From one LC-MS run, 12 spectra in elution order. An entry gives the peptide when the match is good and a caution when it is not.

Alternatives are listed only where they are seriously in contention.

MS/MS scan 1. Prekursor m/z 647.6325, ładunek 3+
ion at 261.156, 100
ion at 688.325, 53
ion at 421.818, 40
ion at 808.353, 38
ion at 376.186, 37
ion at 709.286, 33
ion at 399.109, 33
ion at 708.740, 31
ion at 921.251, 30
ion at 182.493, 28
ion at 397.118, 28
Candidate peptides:
1) KSDEDIKDTTVDSMN[Deamidated]NK, probability 80%
2) KSDEDIKDTTVDSMNN[Deamidated]K, probability 5%
Positional isomers that this scan does not fully resolve.
Peak annotations for the first candidate: 261.156 is y2+, 376.186 is y3+, 709.286 is y6+, 808.353 is y7+, 688.325 is b6+

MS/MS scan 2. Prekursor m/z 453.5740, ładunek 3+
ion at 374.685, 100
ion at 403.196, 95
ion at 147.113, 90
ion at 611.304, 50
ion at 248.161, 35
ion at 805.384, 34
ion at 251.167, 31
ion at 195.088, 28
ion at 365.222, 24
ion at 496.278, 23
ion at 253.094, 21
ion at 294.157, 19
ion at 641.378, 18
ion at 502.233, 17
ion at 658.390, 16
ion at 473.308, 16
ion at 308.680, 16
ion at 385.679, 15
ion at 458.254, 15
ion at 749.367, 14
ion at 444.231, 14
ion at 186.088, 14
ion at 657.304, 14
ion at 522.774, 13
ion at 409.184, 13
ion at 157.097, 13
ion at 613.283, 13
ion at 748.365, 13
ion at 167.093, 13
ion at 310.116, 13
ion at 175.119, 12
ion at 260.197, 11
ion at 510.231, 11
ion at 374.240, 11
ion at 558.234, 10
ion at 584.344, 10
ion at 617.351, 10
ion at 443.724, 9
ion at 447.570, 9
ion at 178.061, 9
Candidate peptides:
1) QKFDE[Dehydrated]AGQVNLK, probability 55%
2) QKFD[Dehydrated]EAGQVNLK, probability 30%
Positional isomers that this scan does not fully resolve.
Peak annotations for the first candidate: 147.113 is y1+, 260.197 is y2+, 374.240 is y3+, 473.308 is y4+, 658.390 is y6+, 584.344 is y5-NH3+, 502.233 is b4-NH3+, 447.570 is p-H2O+++

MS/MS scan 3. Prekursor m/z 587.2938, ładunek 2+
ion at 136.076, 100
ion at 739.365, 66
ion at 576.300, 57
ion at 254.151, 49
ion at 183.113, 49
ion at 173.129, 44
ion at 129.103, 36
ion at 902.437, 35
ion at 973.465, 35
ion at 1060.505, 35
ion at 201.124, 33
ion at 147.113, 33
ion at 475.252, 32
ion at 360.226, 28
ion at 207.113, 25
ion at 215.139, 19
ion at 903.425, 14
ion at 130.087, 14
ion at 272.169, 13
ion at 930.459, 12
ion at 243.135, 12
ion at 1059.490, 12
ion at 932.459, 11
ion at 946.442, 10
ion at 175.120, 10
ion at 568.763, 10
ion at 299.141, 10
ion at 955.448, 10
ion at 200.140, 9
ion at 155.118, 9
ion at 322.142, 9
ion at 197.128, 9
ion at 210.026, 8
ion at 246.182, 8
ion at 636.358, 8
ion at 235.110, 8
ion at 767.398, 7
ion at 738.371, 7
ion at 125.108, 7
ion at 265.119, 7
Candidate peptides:
1) LSAYYTN[Deamidated]NVK, probability 95%
Mods: deamidation on N7
Backbone bonds with an ion: 9 of 9
Peak annotations: 147.113 is y1+, 246.182 is y2+, 360.226 is y3+, 475.252 is y4+, 576.300 is y5+, 739.365 is y6+, 902.437 is y7+, 973.465 is y8+, 1060.505 is y9+, 201.124 is b2+, 129.103 is y1-H2O+, 130.087 is y1-NH3+, 955.448 is y8-H2O+, 183.113 is b2-H2O+, 254.151 is b3-H2O+, 173.129 is a2+, 207.113 is int(AY-CO), 235.110 is int(AY), 265.119 is int(YT), 322.142 is int(SAY), 136.076 is Imm-Y

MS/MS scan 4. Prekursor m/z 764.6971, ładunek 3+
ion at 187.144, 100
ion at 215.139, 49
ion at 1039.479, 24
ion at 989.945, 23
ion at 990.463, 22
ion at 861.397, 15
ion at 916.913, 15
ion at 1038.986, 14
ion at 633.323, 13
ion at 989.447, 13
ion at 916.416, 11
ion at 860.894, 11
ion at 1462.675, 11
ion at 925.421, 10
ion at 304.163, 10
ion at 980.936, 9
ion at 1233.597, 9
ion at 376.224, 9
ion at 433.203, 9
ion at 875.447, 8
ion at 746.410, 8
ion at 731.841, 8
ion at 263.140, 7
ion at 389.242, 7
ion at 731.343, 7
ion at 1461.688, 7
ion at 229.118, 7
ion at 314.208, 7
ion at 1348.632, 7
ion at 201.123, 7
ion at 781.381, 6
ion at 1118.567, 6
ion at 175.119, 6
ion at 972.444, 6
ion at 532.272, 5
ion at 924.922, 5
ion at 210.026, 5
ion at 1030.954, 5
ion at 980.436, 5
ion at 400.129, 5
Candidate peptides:
1) TLVEQC[Carbamidomethyl]VNN[Deamidated]DKDELTVEER, probability 90%
2) TLVEQC[Carbamidomethyl]VN[Deamidated]NDKDELTVEER, probability 10%
Positional isomers that this scan does not fully resolve.
Mods: carbamidomethylation on C6 and deamidation on N9
Backbone bonds with an ion: 17 of 18
Peak annotations for the first candidate: 175.119 is y1+, 304.163 is y2+, 433.203 is y3+, 532.272 is y4+, 633.323 is y5+, 746.410 is y6+, 875.447 is y7+, 990.463 is y8+, 1118.567 is y9+, 1233.597 is y10+, 1348.632 is y11+, 1462.675 is y12+, 731.841 is y12++, 781.381 is y13++, 861.397 is y14++, 925.421 is y15++, 989.945 is y16++, 1039.479 is y17++, 215.139 is b2+, 314.208 is b3+, 731.343 is b6+, 972.444 is y8-H2O+, 916.416 is y15-H2O++, 916.913 is y15-NH3++, 980.936 is y16-H2O++, 1030.954 is y17-NH3++, 187.144 is a2+, 201.123 is int(TV), 229.118 is int(VE)

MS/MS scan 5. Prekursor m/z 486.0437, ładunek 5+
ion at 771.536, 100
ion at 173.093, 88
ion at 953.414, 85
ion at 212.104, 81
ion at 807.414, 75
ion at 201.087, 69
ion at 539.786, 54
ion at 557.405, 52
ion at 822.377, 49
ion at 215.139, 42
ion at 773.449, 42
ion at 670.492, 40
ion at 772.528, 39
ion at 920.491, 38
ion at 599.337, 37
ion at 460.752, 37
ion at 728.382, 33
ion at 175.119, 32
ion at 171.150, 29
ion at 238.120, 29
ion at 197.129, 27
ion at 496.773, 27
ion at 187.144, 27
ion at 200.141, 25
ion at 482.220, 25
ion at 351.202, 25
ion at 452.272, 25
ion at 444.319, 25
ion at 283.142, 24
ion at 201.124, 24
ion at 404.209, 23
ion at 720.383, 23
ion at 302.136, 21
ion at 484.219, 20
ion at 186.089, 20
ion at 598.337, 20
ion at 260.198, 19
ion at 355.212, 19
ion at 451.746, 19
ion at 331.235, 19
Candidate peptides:
1) NAVAHVDDMPNALSALSDLHAHK, probability 90%
Mods: none
Backbone bonds with an ion: 8 of 22
Peptide ends: one end was not made by the enzyme
Peak annotations: 355.212 is y3+, 720.383 is y6+, 807.414 is y7+, 404.209 is y7++, 920.491 is y8+, 460.752 is y8++, 539.786 is y10++, 186.089 is b2+, 822.377 is b8+, 953.414 is b9+, 451.746 is y8-H2O++, 728.382 is y14-H2O++, 283.142 is int(PNA)

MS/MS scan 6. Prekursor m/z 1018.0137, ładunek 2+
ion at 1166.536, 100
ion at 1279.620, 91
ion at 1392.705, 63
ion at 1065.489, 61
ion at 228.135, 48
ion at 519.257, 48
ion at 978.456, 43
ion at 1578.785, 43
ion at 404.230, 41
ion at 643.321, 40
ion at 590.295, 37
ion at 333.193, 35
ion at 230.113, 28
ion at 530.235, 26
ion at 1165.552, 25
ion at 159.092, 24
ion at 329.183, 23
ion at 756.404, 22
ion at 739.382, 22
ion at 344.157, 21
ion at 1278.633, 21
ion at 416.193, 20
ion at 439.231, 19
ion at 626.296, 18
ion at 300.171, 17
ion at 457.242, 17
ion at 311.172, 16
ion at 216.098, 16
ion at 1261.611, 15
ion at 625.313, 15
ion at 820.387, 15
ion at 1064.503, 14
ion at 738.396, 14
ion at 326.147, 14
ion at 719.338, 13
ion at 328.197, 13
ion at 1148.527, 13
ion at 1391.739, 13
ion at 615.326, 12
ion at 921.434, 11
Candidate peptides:
1) INTQWLLTSGTTEAN[Deamidated]AWK, probability 99%
Mods: deamidation on N15
Backbone bonds with an ion: 15 of 17
Peak annotations: 333.193 is y2+, 404.230 is y3+, 519.257 is y4+, 590.295 is y5+, 719.338 is y6+, 820.387 is y7+, 921.434 is y8+, 978.456 is y9+, 1065.489 is y10+, 1166.536 is y11+, 1279.620 is y12+, 1392.705 is y13+, 1578.785 is y14+, 228.135 is b2+, 329.183 is b3+, 457.242 is b4+, 643.321 is b5+, 756.404 is b6+, 1148.527 is y11-H2O+, 1261.611 is y12-H2O+, 311.172 is b3-H2O+, 439.231 is b4-H2O+, 625.313 is b5-H2O+, 626.296 is b5-NH3+, 738.396 is b6-H2O+, 739.382 is b6-NH3+, 615.326 is a5+, 216.098 is int(NT), 230.113 is int(TQ), 300.171 is int(WL), 326.147 is int(NTQ-H2O), 344.157 is int(NTQ), 416.193 is int(TQW), 530.235 is int(NTQW), 159.092 is Imm-W

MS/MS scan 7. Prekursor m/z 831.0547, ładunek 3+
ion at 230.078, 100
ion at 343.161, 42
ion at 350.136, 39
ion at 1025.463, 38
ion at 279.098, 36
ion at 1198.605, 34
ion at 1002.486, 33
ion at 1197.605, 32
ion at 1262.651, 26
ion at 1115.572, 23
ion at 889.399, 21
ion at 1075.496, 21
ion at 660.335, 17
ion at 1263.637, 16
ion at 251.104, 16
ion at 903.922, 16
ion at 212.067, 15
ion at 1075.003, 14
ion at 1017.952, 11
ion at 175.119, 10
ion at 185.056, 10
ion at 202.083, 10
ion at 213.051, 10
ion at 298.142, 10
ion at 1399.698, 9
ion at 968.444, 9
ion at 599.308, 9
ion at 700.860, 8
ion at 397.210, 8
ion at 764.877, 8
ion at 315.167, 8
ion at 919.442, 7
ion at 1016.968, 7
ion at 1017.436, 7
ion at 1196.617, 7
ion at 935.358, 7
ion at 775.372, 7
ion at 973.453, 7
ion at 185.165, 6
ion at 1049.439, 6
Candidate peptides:
1) DNLVNEYDEHFILNDK[Biotin]MR, probability 85%
Mods: biotinylation on K16
Backbone bonds with an ion: 13 of 17
Peak annotations: 175.119 is y1+, 660.335 is y3+, 889.399 is y5+, 1002.486 is y6+, 1115.572 is y7+, 1262.651 is y8+, 1399.698 is y9+, 764.877 is y10++, 903.922 is y12++, 968.444 is y13++, 1025.463 is y14++, 1075.003 is y15++, 230.078 is b2+, 343.161 is b3+, 212.067 is b2-H2O+, 213.051 is b2-NH3+, 202.083 is a2+, 315.167 is a3+, 251.104 is int(YD-CO), 279.098 is int(YD), 1075.496 is y15++ 13C

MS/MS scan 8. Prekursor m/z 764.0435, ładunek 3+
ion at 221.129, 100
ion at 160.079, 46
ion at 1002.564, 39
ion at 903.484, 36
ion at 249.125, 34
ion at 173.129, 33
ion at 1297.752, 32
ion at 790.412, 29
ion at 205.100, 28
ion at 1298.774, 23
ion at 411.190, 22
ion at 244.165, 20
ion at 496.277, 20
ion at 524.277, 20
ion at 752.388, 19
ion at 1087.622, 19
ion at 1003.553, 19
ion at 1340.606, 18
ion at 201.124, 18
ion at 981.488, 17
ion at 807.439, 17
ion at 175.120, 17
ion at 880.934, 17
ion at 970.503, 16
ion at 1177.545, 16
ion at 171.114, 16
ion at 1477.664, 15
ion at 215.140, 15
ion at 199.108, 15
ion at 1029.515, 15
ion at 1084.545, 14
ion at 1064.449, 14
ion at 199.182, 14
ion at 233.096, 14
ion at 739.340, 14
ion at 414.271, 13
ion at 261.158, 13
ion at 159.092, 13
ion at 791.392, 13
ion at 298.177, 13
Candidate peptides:
1) MTPTVIAVHYLDETEQWEK, probability 90%
Mods: none
Backbone bonds with an ion: 6 of 18
Peptide ends: one end was not made by the enzyme
Peak annotations: 1064.449 is y8+, 1177.545 is y9+, 1340.606 is y10+, 1477.664 is y11+, 739.340 is y11++, 880.934 is y14++, 1029.515 is y17++, 233.096 is b2+, 205.100 is a2+, 159.092 is Imm-W

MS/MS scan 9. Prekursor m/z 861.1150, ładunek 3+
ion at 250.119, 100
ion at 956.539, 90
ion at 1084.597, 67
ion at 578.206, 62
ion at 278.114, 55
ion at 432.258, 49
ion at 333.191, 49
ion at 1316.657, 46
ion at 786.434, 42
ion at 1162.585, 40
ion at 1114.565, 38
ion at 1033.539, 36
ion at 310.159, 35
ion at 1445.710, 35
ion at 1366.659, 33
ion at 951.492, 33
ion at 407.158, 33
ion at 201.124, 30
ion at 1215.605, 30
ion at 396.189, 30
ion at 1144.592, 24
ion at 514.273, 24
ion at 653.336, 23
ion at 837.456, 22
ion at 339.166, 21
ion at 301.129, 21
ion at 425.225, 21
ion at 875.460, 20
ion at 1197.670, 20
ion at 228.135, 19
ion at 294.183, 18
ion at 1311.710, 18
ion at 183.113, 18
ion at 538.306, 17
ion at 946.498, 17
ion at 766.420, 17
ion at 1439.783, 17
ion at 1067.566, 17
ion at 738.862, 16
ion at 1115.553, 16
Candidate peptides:
1) GVWNLDEQTVQNLQGLK[Biotin]VSAR, probability 40%
Peak annotations: 333.191 is y3+, 432.258 is y4+, 786.434 is y5+, 956.539 is y7+, 1084.597 is y8+, 1197.670 is y9+, 1311.710 is y10+, 1439.783 is y11+, 1067.566 is y8-NH3+, 1366.659 is b12-H2O+

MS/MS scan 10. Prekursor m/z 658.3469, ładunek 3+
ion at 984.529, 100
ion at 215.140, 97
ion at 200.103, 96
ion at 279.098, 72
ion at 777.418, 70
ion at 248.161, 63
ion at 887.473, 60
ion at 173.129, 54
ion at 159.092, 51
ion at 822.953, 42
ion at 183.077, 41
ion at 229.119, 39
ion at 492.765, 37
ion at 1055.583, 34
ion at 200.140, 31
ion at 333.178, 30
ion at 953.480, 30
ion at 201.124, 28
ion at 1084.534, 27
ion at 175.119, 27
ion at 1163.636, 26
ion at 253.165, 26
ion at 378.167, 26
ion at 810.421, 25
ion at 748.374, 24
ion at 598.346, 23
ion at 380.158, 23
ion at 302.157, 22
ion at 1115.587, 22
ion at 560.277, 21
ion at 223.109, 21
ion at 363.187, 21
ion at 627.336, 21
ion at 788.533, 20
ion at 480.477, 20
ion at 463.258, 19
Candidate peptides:
1) AQELRPN[Deamidated]C[Carbamidomethyl]LLGMLLDTK, probability 85%
Mods: deamidation on N7 and carbamidomethylation on C8
Backbone bonds with an ion: 7 of 16
Peak annotations: 248.161 is y2+, 363.187 is y3+, 777.418 is y7+, 1163.636 is y10+, 822.953 is y14++, 887.473 is y15++, 200.103 is b2+, 598.346 is b5+, 810.421 is b7+, 183.077 is b2-NH3+, 302.157 is int(LGM)

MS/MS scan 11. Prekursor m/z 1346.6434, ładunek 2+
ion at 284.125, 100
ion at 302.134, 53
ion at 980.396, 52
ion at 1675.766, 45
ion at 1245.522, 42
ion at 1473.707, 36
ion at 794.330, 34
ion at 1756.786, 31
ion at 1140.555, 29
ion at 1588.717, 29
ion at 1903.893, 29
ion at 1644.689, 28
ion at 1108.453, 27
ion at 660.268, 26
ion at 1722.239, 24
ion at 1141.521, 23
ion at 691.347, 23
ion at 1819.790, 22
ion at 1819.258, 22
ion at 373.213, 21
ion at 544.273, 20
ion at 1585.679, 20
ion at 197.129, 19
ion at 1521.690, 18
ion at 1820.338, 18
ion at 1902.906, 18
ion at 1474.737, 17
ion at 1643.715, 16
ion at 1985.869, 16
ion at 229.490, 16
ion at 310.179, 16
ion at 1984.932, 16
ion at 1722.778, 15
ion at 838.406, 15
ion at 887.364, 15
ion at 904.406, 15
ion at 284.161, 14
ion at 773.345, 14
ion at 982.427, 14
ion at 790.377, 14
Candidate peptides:
1) IGYNDNINLSN[Deamidated]GYISNTFFSFYK, probability 90%
Mods: deamidation on N11
Backbone bonds with an ion: 10 of 22
Peak annotations: 310.179 is y2+, 544.273 is y4+, 691.347 is y5+, 838.406 is y6+, 1140.555 is y9+, 1473.707 is y12+, 1588.717 is y13+, 1675.766 is y14+, 1902.906 is y16+, 790.377 is b7+, 904.406 is b8+, 660.268 is b6-NH3+, 773.345 is b7-NH3+

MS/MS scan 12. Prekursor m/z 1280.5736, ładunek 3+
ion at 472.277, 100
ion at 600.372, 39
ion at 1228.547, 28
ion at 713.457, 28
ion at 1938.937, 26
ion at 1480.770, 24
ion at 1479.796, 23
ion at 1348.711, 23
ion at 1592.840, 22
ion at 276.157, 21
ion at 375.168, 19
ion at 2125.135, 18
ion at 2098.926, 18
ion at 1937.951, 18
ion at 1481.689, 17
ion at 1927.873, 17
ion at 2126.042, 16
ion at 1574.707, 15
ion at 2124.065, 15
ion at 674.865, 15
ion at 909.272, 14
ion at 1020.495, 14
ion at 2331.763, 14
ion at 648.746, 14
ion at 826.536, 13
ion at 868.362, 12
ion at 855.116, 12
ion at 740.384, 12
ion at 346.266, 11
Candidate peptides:
1) SAPNYC[Carbamidomethyl]GEFDNAGAMMSVDETLMC[Carbamidomethyl]SFQILKPVEK, probability 90%
Mods: carbamidomethylation on C6 and carbamidomethylation on C24
Backbone bonds with an ion: 10 of 33
Peptide ends: one end was not made by the enzyme
Peak annotations: 276.157 is y2+, 472.277 is y4+, 600.372 is y5+, 713.457 is y6+, 826.536 is y7+, 1348.711 is y11+, 674.865 is y11++, 1479.796 is y12+, 740.384 is y12++, 1592.840 is y13+, 1937.951 is y16+, 2124.065 is y18+, 375.168 is int(PNY)

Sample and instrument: The protease used was trypsin. Which fragmentation method? HCD.